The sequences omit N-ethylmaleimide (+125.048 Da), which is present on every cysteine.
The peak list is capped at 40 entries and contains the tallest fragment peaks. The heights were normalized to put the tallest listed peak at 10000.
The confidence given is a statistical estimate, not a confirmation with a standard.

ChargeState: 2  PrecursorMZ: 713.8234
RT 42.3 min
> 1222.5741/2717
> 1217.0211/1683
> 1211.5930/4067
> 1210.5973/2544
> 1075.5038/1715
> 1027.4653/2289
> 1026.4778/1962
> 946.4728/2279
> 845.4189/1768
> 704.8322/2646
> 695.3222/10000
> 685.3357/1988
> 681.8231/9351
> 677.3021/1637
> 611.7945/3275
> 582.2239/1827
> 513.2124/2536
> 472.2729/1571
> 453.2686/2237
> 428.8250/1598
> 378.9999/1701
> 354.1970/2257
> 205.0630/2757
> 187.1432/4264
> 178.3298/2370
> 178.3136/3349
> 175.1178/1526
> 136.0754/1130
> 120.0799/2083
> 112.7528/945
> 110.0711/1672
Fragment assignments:
175.1178: y1 +R
845.4189: y7
946.4728: y8 +T
1075.5038: y9 +E
1222.5741: y10 +F
611.7945: y10^2
205.0630: b2 +GM[Oxidation]
582.2239: b5 +FET
681.8231: precursor-CH4SO^2
110.0711: imm. H
120.0799: imm. F
Plausible peptides:
  GM[Oxidation]FETFDHSAIR - highly likely
PTMs: oxidation on M2
Precursor mass error: -1.7 ppm
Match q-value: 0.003
Measured neutral mass: 1425.632 Da
Residues whose order the peaks leave open: G1-M2, F6-I11

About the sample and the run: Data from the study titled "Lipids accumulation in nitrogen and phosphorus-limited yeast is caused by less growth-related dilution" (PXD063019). Organisms in this study: Yarrowia lipolytica and Rhodotorula toruloides. Sample details: strain: IFO0880; material: cells; method: label-free data-dependent acquisition, Orbitrap Fusion Lumos. The digestion used trypsin. The data were collected using HCD fragmentation.